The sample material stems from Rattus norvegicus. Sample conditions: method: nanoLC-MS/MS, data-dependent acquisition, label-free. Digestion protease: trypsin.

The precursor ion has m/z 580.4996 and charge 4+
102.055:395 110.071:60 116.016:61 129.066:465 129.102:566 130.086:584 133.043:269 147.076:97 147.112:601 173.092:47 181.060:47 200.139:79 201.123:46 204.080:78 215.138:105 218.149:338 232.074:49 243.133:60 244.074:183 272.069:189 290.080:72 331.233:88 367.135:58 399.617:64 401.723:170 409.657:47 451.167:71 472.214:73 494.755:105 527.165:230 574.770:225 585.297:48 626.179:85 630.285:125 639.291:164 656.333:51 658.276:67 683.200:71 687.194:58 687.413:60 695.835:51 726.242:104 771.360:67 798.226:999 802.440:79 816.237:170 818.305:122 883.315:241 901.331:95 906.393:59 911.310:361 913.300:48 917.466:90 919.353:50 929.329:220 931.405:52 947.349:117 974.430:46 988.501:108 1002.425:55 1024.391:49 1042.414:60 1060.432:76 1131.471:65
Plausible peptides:
* EC(+57.02)C(+57.02)H(+57.02)GDLLEC(+57.02)ADDRAELAK - 65%
Precursor neutral mass: 2317.969 Da
Peak annotations:
| m/z | ion |
|---|---|
| 147.112 | y1 |
| 218.149 | y2 |
| 331.233 | y3 |
| 687.413 | y6 |
| 802.440 | y7 |
| 401.723 | y7^2 |
| 917.466 | y8 |
| 988.501 | y9 |
| 494.755 | y9^2 |
| 574.770 | y10^2 |
| 639.291 | y11^2 |
| 695.835 | y12^2 |
| 290.080 | b2 |
| 816.237 | b6 |
| 929.329 | b7 |
| 1042.414 | b8 |
| 129.102 | y1-H2O |
| 130.086 | y1-NH3 |
| 200.139 | y2-H2O |
| 201.123 | y2-NH3 |
| 630.285 | y11-H2O^2 |
| 272.069 | b2-H2O |
| 626.179 | b4-H2O |
| 683.200 | b5-H2O |
| 798.226 | b6-H2O |
| 399.617 | b6-H2O^2 |
| 911.310 | b7-H2O |
| 1024.391 | b8-H2O |
| 102.055 | a1 |
| 901.331 | a7 |
| 204.080 | int C(+57.02)A-CO |
| 215.138 | int LE-CO |
| 232.074 | int C(+57.02)A |
| 243.133 | int LE |
| 367.135 | int H(+57.02)GD |
| 472.214 | int DRAE |
| 527.165 | int C(+57.02)H(+57.02)GD |
| 110.071 | Imm-H |
| 133.043 | Imm-C(cam) |